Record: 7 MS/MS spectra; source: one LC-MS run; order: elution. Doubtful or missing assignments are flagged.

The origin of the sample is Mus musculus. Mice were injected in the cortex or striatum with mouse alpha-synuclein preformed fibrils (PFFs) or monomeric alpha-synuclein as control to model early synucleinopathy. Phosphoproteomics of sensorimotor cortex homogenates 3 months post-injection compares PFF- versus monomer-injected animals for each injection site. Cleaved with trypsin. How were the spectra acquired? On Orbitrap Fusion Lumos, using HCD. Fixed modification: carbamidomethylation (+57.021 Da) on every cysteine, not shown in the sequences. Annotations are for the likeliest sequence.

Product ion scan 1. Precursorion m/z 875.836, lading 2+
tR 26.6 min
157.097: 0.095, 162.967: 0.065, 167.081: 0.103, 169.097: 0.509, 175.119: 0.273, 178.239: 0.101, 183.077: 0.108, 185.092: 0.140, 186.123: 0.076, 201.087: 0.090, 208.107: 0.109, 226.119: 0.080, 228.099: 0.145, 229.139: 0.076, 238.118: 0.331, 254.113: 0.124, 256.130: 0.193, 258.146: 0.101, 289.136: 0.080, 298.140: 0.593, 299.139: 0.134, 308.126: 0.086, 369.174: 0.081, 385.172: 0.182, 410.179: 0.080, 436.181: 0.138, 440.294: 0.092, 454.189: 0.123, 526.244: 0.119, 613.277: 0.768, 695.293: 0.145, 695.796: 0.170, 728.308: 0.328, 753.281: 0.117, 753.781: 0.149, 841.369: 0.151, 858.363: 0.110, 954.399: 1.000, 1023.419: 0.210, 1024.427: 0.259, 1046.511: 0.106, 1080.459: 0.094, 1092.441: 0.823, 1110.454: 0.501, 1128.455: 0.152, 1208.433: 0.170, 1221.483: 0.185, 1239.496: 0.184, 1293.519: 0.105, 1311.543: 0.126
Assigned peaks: 175.119 y1 +R | 526.244 y4 +GYM | 613.277 y5 +S | 728.308 y6 +D | 954.399 y8 +PE | 1208.433 y10 +SS(ph) | 753.281 y13^2 +PAE | 289.136 y2-NH3 | 1023.419 y9-H3PO4 | 1110.454 y10-H3PO4 | 1239.496 y11-H3PO4 | 228.099 b3-H2O | 238.118 int SPA-H2O | 256.130 int SPA | 298.140 int PAE | 308.126 int SGY | 385.172 int SPAE | 753.781 y13^2 iso1 | 1024.427 y9-H3PO4 iso1
Leading candidate: ASSPAESS(ph)PEDSGYMR
Reliability: 0.98
Chemical formula: C67H104N19O32PS

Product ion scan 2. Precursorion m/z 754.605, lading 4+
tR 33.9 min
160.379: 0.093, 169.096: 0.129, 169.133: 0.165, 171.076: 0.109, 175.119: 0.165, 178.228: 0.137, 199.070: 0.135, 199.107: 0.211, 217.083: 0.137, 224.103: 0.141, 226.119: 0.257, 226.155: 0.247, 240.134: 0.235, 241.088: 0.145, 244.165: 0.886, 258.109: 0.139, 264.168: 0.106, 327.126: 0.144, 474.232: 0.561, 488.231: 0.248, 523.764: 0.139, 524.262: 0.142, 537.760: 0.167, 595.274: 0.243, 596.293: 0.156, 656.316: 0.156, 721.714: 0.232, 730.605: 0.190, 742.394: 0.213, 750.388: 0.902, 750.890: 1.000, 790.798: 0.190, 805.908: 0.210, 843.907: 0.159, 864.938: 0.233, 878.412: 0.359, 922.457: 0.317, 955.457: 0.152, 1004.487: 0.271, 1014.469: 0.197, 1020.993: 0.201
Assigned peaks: 244.165 y2 +PK | 1004.487 y9 | 750.388 y14^2 | 864.938 y16^2 +TQ | 922.457 y17^2 +D | 199.107 b2 +TP | 226.155 y2-H2O | 805.908 y15-NH3^2 | 240.134 int PAA | 750.890 y14^2 iso1
Leading candidate: TPGPPSSQGS(ph)PVDTQPAAQKDSSQTLEPK
Reliability: 0.55
Next best: TPGPPSS(ph)QGSPVDTQPAAQKDSSQTLEPK [0.15]; TPGPPS(ph)SQGSPVDTQPAAQKDSSQTLEPK [0.15]; something unlisted [0.15]

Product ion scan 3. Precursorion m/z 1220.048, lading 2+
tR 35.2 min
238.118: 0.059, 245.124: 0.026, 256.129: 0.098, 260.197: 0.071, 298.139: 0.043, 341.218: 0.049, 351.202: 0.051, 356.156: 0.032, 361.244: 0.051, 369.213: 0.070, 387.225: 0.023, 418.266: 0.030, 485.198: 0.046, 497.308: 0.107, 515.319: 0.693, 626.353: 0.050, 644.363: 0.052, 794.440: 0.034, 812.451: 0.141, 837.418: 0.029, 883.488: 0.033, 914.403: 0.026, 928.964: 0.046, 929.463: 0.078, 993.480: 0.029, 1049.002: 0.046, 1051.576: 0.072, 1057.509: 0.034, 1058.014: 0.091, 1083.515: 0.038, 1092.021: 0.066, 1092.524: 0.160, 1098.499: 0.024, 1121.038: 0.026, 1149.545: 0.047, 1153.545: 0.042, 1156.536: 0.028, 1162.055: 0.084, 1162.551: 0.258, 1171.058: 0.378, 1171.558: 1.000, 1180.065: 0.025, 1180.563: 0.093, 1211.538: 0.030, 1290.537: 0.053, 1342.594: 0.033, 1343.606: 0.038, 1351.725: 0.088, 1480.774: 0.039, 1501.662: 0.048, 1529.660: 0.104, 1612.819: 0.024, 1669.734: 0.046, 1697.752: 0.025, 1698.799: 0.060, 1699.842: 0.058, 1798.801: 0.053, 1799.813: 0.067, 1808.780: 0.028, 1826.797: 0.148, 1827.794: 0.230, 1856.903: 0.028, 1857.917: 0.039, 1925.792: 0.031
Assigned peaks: 260.197 y2 +LK | 361.244 y3 +T | 418.266 y4 +G | 515.319 y5 +P | 644.363 y6 +E | 812.451 y8 +PA | 883.488 y9 +A | 1051.576 y11 +PA | 1351.725 y14 +GSR | 1480.774 y15 +E | 1856.903 y19 | 928.964 y19^2 | 993.480 y20^2 +E | 1057.509 y21^2 +Q | 497.308 y5-H2O | 626.353 y6-H2O | 794.440 y8-H2O | 1049.002 y21-NH3^2 | 1092.021 y22-H3PO4^2 | 356.156 b4-H3PO4 | 485.198 b5-H3PO4 | 1290.537 b13-H3PO4 | 1529.660 b16-H3PO4 | 1697.752 b18-H3PO4 | 1826.797 b19-H3PO4 | 1171.058 precursor-H3PO4^2 | 1211.538 precursor-NH3^2 | 238.118 int PGT-H2O | 256.129 int PGT | 298.139 int PAE | 369.213 int PGTL | 929.463 y19^2 iso1 | 1092.524 y22-H3PO4^2 iso1 | 1171.558 precursor-H3PO4^2 iso1 | 1827.794 b19-H3PO4 iso1 | 1857.917 y19 iso1
Leading candidate: TGS(ph)QEGTSMEGSRPAAPAEPGTLK
Reliability: 0.70
Next best: T(ph)GSQEGTSMEGSRPAAPAEPGTLK [0.30]

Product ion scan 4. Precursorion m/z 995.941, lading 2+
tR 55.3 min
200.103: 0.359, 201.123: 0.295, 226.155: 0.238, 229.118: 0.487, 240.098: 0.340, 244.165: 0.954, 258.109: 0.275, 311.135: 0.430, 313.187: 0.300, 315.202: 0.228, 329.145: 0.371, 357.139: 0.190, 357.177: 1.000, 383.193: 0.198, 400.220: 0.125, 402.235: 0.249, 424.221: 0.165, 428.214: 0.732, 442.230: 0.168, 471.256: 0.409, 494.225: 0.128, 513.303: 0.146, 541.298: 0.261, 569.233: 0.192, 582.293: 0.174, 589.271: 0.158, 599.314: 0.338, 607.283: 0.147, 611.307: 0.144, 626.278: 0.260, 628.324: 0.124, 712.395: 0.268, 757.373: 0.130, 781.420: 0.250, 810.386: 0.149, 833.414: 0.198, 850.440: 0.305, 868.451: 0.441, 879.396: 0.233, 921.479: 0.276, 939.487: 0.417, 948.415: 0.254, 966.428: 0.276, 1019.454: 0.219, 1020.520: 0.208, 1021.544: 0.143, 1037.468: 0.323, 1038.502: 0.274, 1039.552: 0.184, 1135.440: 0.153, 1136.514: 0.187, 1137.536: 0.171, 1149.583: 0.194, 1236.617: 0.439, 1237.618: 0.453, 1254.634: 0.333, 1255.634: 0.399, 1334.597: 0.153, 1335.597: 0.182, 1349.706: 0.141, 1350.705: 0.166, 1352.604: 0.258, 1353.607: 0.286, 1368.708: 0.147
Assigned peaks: 244.165 y2 +PK | 315.202 y3 +A | 402.235 y4 +S | 569.233 y5 +S(ph) | 1135.440 y10 | 229.118 b2 +VE | 357.177 b3 +Q | 428.214 b4 +A | 541.298 b5 +L | 628.324 b6 +S | 757.373 b7 +E | 226.155 y2-H2O | 471.256 y5-H3PO4 | 599.314 y6-H3PO4 | 712.395 y7-H3PO4 | 879.396 y8-H3PO4 | 966.428 y9-H3PO4 | 1037.468 y10-H3PO4 | 1352.604 y13-H3PO4 | 611.307 b6-NH3 | 201.123 a2 | 400.220 a4 | 513.303 a5 | 200.103 int QA | 240.098 int EQ-H2O | 258.109 int EQ | 311.135 int EQA-H2O | 313.187 int QAL | 329.145 int EQA | 442.230 int EQAL | 1353.607 y13-H3PO4 iso1
Leading candidate: VEQALSEVASS(ph)LQS(ph)SAPK
Reliability: 0.70
Next best: VEQALSEVAS(ph)SLQS(ph)SAPK [0.15]; VEQALSEVASS(ph)LQSS(ph)APK [0.10]

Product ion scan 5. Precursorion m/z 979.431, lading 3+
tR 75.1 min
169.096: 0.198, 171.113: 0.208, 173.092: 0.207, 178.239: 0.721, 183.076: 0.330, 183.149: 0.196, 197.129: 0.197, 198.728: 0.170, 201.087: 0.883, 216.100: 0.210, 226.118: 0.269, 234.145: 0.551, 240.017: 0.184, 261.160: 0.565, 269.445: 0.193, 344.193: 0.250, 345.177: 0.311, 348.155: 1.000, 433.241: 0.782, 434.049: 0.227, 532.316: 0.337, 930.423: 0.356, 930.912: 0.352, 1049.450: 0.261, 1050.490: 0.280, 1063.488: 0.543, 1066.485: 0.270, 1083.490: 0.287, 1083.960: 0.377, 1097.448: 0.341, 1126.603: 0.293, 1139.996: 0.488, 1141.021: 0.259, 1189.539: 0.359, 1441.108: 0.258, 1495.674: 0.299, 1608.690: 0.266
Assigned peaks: 234.145 y2 +SK | 433.241 y4 +AQ | 1063.488 y10 | 1495.674 y14 | 201.087 b2 +EA | 348.155 b3 +F | 344.193 y3-H2O | 345.177 y3-NH3 | 1139.996 y21-H3PO4^2 | 1189.539 y22-H3PO4^2 | 183.076 b2-H2O | 173.092 a2 | 171.113 int AV | 261.160 int FL
Leading candidate: EAFLVLS(ph)DEEDLSCGKDESEAVAQSK
Reliability: 0.85
Next best: EAFLVLSDEEDLS(ph)CGKDESEAVAQSK [0.05]
Chemical formula: C119H191N30O52PS

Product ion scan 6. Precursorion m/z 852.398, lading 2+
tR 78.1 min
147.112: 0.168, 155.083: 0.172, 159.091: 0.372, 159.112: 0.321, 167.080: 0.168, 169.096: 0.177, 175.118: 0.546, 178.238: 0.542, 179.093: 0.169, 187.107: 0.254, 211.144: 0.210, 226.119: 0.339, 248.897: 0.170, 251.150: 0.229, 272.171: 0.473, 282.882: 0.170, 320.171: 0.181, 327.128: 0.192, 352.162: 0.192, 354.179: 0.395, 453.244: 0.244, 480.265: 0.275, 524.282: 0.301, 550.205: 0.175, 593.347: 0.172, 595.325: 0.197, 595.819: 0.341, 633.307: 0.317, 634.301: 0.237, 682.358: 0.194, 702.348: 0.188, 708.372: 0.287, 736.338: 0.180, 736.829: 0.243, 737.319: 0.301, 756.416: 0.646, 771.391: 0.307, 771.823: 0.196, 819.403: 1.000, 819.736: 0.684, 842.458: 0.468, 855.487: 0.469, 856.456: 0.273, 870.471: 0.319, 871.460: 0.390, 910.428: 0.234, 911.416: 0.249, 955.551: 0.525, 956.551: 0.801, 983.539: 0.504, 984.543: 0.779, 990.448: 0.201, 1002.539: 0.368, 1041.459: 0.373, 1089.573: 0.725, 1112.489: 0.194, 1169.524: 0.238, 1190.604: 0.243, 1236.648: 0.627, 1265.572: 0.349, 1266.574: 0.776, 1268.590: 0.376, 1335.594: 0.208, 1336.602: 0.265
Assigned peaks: 175.118 y1 +R | 272.171 y2 +P | 480.265 y4 +AH | 593.347 y5 +L | 756.416 y6 +Y | 855.487 y7 +V | 1002.539 y8 +F | 1089.573 y9 +S | 1236.648 y10 +F
Leading candidate: AS(ph)TQFSFVYLAHPR
Reliability: 0.70
Next best: AST(ph)QFSFVYLAHPR [0.30]

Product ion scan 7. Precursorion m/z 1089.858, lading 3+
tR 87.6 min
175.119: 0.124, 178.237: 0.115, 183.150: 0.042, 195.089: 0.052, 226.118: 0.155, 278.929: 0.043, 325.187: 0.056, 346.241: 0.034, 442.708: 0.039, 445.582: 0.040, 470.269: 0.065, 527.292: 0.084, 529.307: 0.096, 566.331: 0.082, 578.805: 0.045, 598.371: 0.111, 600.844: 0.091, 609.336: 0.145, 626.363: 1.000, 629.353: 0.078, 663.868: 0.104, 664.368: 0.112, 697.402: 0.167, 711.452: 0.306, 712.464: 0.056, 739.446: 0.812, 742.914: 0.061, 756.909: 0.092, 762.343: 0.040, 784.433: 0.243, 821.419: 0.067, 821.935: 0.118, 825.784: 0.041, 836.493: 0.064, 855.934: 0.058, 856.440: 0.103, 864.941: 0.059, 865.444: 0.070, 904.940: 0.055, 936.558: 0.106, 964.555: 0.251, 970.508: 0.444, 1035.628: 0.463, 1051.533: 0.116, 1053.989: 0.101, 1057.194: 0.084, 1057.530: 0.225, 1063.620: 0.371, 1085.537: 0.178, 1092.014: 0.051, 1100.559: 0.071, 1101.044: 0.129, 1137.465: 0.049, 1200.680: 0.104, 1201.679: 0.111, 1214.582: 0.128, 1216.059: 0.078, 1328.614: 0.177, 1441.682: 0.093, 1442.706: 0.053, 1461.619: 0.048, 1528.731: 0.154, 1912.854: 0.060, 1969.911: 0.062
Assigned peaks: 175.119 y1 +R | 529.307 y5 | 697.402 y7 +AP | 784.433 y8 +S | 970.508 y9 +W | 1085.537 y10 +D | 1214.582 y11 +E | 1328.614 y12 +N | 1528.731 y14 +SL | 470.269 b4 | 527.292 b5 +G | 626.363 b6 +V | 739.446 b7 +L | 836.493 b8 +P | 964.555 b9 +Q | 1063.620 b10 +V | 1200.680 b11 +H | 600.844 b11^2 | 629.353 b12^2 +G | 1092.014 b19^2 | 1912.854 y17-H3PO4 | 1969.911 y18-H3PO4 | 1053.989 y19-H3PO4^2 | 1216.059 y22-H3PO4^2 | 1442.706 y27-H3PO4^2 | 609.336 b6-NH3 | 663.868 b13-H3PO4^2 | 756.909 b14-H3PO4^2 | 821.419 b15-H3PO4^2 | 864.941 b16-H3PO4^2 | 711.452 a7 | 936.558 a9 | 1035.628 a10 | 1057.194 precursor-H3PO4^3 | 195.089 int HG | 226.118 int PQ | 325.187 int PQV | 664.368 b13-H3PO4^2 iso1 | 865.444 b16-H3PO4^2 iso1 | 1057.530 precursor-H3PO4^3 iso1 | 1201.679 b11 iso1
Leading candidate: RELAGVLPQVHGS(ph)WESLNEDWSAPPASVR
Reliability: 0.99
Chemical formula: C141H216N41O47P